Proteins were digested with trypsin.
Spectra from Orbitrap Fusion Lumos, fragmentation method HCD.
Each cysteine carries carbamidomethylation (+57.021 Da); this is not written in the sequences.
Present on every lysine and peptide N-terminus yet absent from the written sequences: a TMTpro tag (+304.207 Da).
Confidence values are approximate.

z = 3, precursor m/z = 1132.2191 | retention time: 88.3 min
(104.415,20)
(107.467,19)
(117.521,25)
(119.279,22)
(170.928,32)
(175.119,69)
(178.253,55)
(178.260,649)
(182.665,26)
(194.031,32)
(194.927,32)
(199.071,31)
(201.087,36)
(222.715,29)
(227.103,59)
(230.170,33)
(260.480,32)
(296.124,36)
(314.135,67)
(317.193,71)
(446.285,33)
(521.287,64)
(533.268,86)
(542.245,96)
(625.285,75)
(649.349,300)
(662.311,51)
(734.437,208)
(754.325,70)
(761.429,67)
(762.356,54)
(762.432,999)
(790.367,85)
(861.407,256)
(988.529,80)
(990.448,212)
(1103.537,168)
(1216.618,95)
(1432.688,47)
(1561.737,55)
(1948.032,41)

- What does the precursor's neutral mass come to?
  3393.635 Da, which is the difference m/z − 1.00728 multiplied by 3.

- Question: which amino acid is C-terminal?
  R (arginine).

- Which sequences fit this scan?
  #1 TDAGIPESLDTEAGTAESEILEAQESEAAR, almost certain

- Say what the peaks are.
  b5 = 762.432, b4 = 649.349, y8 = 861.407, y9 = 990.448, a5 = 734.437, y10 = 1103.537, PESLD internal = 542.245, y11 = 1216.618, y5 = 533.268, y7 = 790.367, b7 = 988.529, y3 = 317.193, y1 = 175.119, PES internal = 314.135, b2 = 521.287, PE internal = 227.103, y14 = 1561.737, y6 = 662.311, y13 = 1432.688, EA internal = 201.087, PES-H2O internal = 296.124

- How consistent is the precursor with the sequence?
  The theoretical value, m/z 1132.2150, yields a relative error of +3.6 ppm.

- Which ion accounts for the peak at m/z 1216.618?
  The m/z 1216.618 peak is y11, meaning the last 11 residues (ILEAQESEAAR), charge 1+.

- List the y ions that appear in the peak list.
  y1, y3, y5, y6, y7, y8, y9, y10, y11, y13 and y14.

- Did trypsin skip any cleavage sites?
  There are none.